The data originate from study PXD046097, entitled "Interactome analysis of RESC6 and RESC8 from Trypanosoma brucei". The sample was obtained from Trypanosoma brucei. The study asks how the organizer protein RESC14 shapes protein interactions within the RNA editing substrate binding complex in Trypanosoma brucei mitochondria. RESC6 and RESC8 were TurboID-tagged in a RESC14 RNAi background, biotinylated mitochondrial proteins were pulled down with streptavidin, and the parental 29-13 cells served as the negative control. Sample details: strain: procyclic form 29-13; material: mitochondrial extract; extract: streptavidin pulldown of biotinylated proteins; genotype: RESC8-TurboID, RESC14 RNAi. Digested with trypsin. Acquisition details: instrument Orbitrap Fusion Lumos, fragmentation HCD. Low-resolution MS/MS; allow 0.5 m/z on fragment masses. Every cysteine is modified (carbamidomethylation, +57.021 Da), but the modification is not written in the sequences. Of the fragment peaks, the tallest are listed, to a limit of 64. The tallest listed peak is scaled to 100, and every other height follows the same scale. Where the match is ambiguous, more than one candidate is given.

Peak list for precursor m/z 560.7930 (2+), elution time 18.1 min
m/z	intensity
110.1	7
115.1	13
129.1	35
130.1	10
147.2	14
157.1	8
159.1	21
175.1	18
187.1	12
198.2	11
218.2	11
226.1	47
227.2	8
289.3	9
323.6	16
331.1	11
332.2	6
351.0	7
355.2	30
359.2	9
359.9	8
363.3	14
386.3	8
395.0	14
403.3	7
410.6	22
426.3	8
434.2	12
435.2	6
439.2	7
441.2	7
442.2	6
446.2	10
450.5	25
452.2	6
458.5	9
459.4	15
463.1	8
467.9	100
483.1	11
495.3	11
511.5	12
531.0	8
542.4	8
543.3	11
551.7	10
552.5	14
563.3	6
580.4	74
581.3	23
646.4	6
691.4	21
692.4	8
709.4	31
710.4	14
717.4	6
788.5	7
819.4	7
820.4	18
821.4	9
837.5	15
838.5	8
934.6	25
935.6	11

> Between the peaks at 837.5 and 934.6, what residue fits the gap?
They sit 97.1 apart, and that matches proline (P) (residue mass 97.1).

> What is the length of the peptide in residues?
A total of 11 residues.

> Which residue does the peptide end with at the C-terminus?
Lysine [K].

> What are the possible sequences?
  VSPQEPGHAAK (confidence 99%)

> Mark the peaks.
  147.2 y1
  218.2 y2
  289.3 y3
  426.3 y4
  580.4 y6
  709.4 y7
  355.2 y7++
  837.5 y8
  934.6 y9
  467.9 y9++
  511.5 y10++
  187.1 b2
  129.1 y1-H2O
  563.3 y6-NH3
  691.4 y7-H2O
  819.4 y8-H2O
  820.4 y8-NH3
  159.1 a2
  551.7 prec-H2O++
  110.1 immonium H
  581.3 y6 isotope
  710.4 y7 isotope
  821.4 y8-NH3 isotope
  838.5 y8 isotope
  935.6 y9 isotope